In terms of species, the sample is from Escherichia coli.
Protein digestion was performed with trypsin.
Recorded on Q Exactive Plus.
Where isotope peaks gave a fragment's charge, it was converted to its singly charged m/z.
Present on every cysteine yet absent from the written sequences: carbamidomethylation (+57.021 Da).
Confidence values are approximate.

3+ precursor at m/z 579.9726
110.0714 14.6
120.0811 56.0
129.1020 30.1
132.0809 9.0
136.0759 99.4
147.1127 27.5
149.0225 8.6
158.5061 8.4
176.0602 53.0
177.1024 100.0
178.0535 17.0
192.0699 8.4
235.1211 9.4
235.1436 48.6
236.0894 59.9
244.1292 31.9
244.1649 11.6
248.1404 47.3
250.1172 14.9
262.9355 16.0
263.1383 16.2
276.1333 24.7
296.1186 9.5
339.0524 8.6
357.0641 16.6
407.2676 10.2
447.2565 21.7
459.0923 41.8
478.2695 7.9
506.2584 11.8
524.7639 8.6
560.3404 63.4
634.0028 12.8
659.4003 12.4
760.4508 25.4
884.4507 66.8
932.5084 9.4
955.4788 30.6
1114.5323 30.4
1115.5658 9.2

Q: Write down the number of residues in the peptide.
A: It contains 17 residues.

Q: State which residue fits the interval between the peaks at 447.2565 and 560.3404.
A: Difference 113.0839, in line with leucine or isoleucine (L/I) (residue mass 113.0841).

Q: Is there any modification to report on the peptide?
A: None to report.

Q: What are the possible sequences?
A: VYSGVVNSGDTVLNSVK
How sure: 0.99

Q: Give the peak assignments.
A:
m/z 129.1020: y1-18
m/z 136.0759: imm Y
m/z 147.1127: y1
m/z 235.1436: a2
m/z 244.1292: int(SGV)
m/z 263.1383: b2
m/z 447.2565: y4
m/z 506.2584: b5
m/z 560.3404: y5
m/z 659.4003: y6
m/z 760.4508: y7
m/z 932.5084: y9
m/z 1115.5658: y11-18

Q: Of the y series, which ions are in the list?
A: y1, y4, y5, y6, y7 and y9.

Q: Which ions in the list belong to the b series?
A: b2 and b5.

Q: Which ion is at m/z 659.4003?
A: m/z 659.4003 represents y6, namely the last 6 residues (VLNSVK), charge 1+.

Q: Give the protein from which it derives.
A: Elongation factor G (fusA, P0A6N0), residues 338 to 354.